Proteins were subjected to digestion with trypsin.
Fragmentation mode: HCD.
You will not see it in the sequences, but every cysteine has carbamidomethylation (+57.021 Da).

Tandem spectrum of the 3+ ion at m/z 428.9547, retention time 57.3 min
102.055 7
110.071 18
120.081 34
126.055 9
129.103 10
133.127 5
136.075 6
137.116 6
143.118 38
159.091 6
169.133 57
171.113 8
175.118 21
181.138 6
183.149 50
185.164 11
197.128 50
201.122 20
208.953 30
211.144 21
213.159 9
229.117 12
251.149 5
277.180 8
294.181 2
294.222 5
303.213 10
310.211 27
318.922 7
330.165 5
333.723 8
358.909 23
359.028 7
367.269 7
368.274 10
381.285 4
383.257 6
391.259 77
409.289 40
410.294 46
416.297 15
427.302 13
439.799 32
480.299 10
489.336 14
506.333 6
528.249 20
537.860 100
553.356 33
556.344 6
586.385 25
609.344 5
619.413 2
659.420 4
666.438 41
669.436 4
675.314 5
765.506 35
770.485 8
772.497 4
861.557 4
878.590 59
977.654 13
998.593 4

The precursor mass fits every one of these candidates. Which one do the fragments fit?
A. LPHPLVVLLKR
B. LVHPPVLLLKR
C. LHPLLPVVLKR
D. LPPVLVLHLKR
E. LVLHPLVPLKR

(D)

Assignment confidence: almost certain, 99%
Peak labels: 175.118: y_1+ +R; 303.213: y_2+ +K; 416.297: y_3+ +L; 553.356: y_4+ +H; 277.180: y_4++; 666.438: y_5+ +L; 333.723: y_5++; 765.506: y_6+ +V; 383.257: y_6++; 878.590: y_7+ +L; 439.799: y_7++; 977.654: y_8+ +V; 489.336: y_8++; 537.860: y_9++ +P; 358.909: y_9+++; 586.385: y_10++ +P; 391.259: y_10+++; 211.144: b_2+ +LP; 619.413: b_6+; 861.557: y_7-NH3+; 183.149: a_2+; 169.133: internal PV-CO; 185.164: internal VL-CO; 197.128: internal PV; 213.159: internal VL; 251.149: internal LH; 294.181: internal PPV; 310.211: internal PVL; 506.333: internal PPVLV; 659.420: internal PVLVLH; 110.071: immonium H